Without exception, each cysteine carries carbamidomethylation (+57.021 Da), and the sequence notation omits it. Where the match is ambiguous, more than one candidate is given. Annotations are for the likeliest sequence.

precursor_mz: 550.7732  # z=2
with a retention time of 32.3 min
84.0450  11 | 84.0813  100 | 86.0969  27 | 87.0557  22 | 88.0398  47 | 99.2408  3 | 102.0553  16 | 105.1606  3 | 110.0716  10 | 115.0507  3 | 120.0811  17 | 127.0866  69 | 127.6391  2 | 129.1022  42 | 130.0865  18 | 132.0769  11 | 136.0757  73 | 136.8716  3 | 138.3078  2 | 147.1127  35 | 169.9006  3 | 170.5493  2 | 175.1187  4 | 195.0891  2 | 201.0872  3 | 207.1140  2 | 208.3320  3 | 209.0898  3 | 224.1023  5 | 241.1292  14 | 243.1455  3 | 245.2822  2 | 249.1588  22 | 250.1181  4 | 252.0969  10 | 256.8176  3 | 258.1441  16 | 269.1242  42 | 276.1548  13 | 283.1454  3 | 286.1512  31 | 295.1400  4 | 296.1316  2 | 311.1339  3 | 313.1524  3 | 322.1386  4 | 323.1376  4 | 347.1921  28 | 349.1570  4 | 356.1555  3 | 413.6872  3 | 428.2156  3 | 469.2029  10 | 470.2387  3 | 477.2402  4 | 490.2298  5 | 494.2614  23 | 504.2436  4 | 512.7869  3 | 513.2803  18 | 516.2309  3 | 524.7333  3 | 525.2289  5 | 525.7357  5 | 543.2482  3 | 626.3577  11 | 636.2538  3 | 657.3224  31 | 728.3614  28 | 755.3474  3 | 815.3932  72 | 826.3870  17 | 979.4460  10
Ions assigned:
- 147.1127: y1 +K
- 276.1548: y2 +E
- 347.1921: y3 +A
- 494.2614: y4 +F
- 657.3224: y5 +Y
- 728.3614: y6 +A
- 815.3932: y7 +S
- 286.1512: b2 +[Carbamyl]-NK
- 129.1022: y1-H2O
- 130.0865: y1-NH3
- 258.1441: y2-H2O
- 269.1242: b2-NH3
- 356.1555: b3-NH3
- 295.1400: b5-H2O++
- 469.2029: b8-NH3++
- 201.0872: AE internal
- 322.1386: SAY internal
- 84.0450: Imm-E-H2O
- 84.0813: Imm-K-NH3
- 87.0557: Imm-N
- 102.0553: Imm-E
- 120.0811: Imm-F
- 136.0757: Imm-Y
Interpretation: [Carbamyl]-NKSAYFAEK, probability 98%
Chemical formula: C49H73N13O16
Calculated mass: 1099.5298 Da
Precursor error: +1.8 ppm
Explained intensity: 62%
Backbone bonds with an ion: 7 of 8
From protein: Annexin A4 (ANXA4, P09525)
Location: 245-253
Organism: Homo sapiens
Observed mass: 1099.532 Da

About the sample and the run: Derived from Homo sapiens. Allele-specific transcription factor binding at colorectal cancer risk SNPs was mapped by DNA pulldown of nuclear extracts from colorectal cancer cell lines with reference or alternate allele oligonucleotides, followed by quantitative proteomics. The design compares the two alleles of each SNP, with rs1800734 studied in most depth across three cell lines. Experimental condition: strain: LoVo. For digestion, trypsin was used. Fragmented using HCD.